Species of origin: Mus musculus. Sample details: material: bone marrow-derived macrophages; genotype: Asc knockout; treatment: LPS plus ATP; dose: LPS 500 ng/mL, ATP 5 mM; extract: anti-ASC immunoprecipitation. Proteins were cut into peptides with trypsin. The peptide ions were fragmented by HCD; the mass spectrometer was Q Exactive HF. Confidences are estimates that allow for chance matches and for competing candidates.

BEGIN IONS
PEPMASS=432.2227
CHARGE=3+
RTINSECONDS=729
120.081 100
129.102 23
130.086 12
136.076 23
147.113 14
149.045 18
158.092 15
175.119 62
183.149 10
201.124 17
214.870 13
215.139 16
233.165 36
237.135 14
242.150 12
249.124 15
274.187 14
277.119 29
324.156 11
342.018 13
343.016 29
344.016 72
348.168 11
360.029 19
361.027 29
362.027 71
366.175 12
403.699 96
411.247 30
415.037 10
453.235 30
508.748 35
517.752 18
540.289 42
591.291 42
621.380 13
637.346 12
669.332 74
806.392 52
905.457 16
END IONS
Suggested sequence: LFEVHEEHVR
How sure: firm, 99%
Molecular formula: C58H87N17O17
Calculated monoisotopic mass: 1293.6466 Da
Matched intensity: 63%
Bonds covered: 9 of 9
Protein match: Protein-associating with the carboxyl-terminal domain of ezrin (Scyl3, Q9DBQ7)
Location: 345-354
Taxon: Mus musculus
Neutral mass: 1293.646 Da
Residues the ladder does not order: none
Fragment matches: 120.08 (F immonium), 403.70 (y6++), 669.33 (y5), 175.12 (y1), 806.39 (y6), 591.29 (y9++), 540.29 (y4), 233.17 (a2), 508.75 (y8-H2O++), 411.25 (y3), 453.24 (y7++), 277.12 (FE internal), 517.75 (y8++), 905.46 (y7), 249.12 (FE-CO internal), 158.09 (y1-NH3), 274.19 (y2), 237.14 (VH internal), 366.18 (EVH internal), 348.17 (EVH-H2O internal)